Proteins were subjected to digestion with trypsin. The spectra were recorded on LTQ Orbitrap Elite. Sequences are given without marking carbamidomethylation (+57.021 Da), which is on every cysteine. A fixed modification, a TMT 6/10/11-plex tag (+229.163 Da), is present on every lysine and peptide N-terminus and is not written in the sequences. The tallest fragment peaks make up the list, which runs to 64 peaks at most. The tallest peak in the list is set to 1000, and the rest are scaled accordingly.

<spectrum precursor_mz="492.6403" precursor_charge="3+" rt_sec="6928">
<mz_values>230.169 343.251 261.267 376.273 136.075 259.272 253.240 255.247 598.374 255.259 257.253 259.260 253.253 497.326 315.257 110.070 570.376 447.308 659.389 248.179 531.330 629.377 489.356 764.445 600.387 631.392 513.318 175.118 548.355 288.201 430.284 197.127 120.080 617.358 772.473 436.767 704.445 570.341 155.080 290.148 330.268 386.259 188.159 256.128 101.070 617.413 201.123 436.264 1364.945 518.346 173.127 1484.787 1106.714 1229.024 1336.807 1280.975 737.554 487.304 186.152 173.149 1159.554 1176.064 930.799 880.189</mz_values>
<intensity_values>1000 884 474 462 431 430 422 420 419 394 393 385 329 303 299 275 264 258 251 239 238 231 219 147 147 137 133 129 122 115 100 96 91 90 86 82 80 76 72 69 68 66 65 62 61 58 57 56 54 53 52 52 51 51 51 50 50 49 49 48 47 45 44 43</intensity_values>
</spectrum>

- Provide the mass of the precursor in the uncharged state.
  In daltons, 1474.899, from (m/z − 1.00728) × 3.

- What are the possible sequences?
  LSTQLSQLK
Confidence: 99%
Runners-up: none found

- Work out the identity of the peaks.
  {"cleaved tag": 230.169, "b1": 343.251, "y1": 376.273, "a1": 315.257, "b4": 659.389, "b3": 531.330, "y2": 489.356, "y3-NH3": 600.387, "a4": 631.392, "b3-H2O": 513.318, "b2": 430.284, "b5": 772.473, "y4": 704.445, "Imm-Q": 101.070, "y3": 617.413}

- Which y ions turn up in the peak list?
  y1, y2, y3 and y4.